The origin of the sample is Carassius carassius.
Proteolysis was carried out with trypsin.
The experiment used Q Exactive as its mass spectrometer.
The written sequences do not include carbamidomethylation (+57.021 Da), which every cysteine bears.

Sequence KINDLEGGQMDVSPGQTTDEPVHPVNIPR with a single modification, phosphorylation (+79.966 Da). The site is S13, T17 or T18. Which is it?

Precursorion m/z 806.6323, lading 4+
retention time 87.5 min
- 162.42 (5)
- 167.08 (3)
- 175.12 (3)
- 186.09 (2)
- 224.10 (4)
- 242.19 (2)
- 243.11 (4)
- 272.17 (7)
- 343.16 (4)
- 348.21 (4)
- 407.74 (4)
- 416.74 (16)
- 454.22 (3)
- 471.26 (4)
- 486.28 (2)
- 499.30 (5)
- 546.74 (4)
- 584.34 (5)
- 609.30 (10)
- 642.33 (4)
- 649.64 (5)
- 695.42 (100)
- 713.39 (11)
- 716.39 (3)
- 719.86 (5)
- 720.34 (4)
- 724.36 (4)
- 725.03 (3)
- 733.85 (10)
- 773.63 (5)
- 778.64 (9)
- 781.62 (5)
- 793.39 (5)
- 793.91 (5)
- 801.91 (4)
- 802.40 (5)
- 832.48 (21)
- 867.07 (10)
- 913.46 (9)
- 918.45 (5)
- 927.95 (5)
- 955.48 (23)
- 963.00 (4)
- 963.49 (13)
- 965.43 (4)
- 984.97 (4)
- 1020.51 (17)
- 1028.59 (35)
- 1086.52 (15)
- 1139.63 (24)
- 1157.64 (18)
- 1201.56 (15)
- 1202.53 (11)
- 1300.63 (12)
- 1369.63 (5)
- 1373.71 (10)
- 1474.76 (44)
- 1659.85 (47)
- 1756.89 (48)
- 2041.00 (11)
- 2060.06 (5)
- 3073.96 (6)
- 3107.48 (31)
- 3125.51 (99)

Modification site S13, peptide KINDLEGGQMDVS(ph)PGQTTDEPVHPVNIPR. S13, not T17, is consistent with y13 at 1474.76, y15 at 1659.85 and y16 at 1756.89. y13 at 1474.76, y15 at 1659.85 and y16 at 1756.89 will fit S13 but will not fit T18.

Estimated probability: 0.99
Peak labels: 175.12: y1, 186.09: internal GQ, 242.19: b2, 243.11: internal GGQ, 272.17: y2, 343.16: internal IND, 348.21: y6^2, 416.74: y7^2, 454.22: b4-NH3, 471.26: b4, 499.30: y4, 584.34: b5, 695.42: y6, 713.39: b6, 733.85: b14-H3PO4^2, 793.39: y14-NH3^2, 801.91: y14^2, 832.48: y7, 913.46: y17-H3PO4^2, 955.48: b9, 963.00: y18-H3PO4^2, 984.97: b19-H3PO4^2, 1020.51: y19-H3PO4^2, 1028.59: y9, 1086.52: b10, 1139.63: y10-H2O, 1157.64: y10, 1201.56: b11, 1300.63: b12, 1369.63: b13-H3PO4, 1373.71: y12, 1474.76: y13, 1659.85: y15, 1756.89: y16